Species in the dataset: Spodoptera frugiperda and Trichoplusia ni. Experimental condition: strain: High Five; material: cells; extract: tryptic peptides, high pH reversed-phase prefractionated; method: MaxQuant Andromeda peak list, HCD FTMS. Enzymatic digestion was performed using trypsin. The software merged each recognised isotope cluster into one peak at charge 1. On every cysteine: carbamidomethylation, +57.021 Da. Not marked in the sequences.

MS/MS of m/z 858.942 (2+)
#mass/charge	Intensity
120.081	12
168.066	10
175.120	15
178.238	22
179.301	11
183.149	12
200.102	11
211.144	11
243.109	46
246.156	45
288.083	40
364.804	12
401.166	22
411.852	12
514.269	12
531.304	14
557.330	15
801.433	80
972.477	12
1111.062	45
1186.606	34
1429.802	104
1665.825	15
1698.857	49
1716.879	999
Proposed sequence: DGDILTLLESEREAR
Conf.: 0.90
Modified residues: none; Formula: C71H121N21O28; Calculated monoisotopic mass: 1715.8690 Da; Bonds covered: 6 of 14; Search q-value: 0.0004; Taxon: Spodoptera frugiperda; Precursor neutral mass: 1715.869 Da; Order taken from the database: G2-D3, L5-E11, R12-E13
Matched peaks:
y1: 175.120
y2: 246.156
y4: 531.304
y12: 1429.802
y14 2+: 801.433
b3: 288.083
b4: 401.166
b11: 1186.606
y4-NH3: 514.269
y8-NH3: 972.477
precursor: 1716.879